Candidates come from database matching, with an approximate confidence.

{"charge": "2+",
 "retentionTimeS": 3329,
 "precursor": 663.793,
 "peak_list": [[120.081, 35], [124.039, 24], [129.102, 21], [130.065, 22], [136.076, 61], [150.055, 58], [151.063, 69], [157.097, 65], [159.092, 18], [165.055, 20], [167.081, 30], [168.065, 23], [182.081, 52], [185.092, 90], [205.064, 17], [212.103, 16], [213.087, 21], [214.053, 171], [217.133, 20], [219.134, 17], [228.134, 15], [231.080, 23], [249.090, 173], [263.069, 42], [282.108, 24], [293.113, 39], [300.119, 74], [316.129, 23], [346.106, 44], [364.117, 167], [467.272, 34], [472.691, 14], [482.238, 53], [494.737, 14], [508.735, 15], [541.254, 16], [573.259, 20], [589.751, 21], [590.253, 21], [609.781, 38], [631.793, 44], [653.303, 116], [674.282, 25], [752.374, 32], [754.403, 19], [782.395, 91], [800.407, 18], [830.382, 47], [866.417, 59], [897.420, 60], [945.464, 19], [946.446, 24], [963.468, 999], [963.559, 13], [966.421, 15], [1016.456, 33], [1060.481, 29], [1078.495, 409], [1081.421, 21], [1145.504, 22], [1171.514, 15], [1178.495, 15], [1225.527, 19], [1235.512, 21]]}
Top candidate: TM(+15.99)DPNVRWEY, almost certain
Formula: C58H83N15O19S | Theoretical neutral mass: 1325.5710 Da | Explained intensity: 76% | Cleavages seen: 9 of 9 | From protein: Apolipoprotein(a) (LPA, P08519) | Location: 1230-1239
Annotation:
182.081,y1+
653.303,y4+
752.374,y5+
866.417,y6+
963.468,y7+
482.238,y7++
1078.495,y8+
1225.527,y9+
249.090,b2+
364.117,b3+
674.282,b6+
830.382,b7+
1016.456,b8+
508.735,b8++
1145.504,b9+
573.259,b9++
293.113,y2-H2O+
945.464,y7-H2O+
946.446,y7-NH3+
1060.481,y8-H2O+
185.092,b2-CH4SO+
231.080,b2-H2O+
300.119,b3-CH4SO+
346.106,b3-H2O+
631.793,parent-CH4SO++
212.103,internal PN
213.087,internal DP
263.069,internal M(+15.99)D
316.129,internal WE
467.272,internal PNVR
782.395,internal PNVRWE
136.076,Imm-Y
159.092,Imm-W

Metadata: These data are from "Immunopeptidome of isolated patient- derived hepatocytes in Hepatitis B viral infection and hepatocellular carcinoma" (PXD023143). Sample from Homo sapiens. Experimental condition: extract: HLA-I bound peptides (immunoprecipitation). The analysis was done without digesting the sample with a protease. Spectra were acquired by HCD fragmentation; the instrument was Orbitrap Fusion Lumos.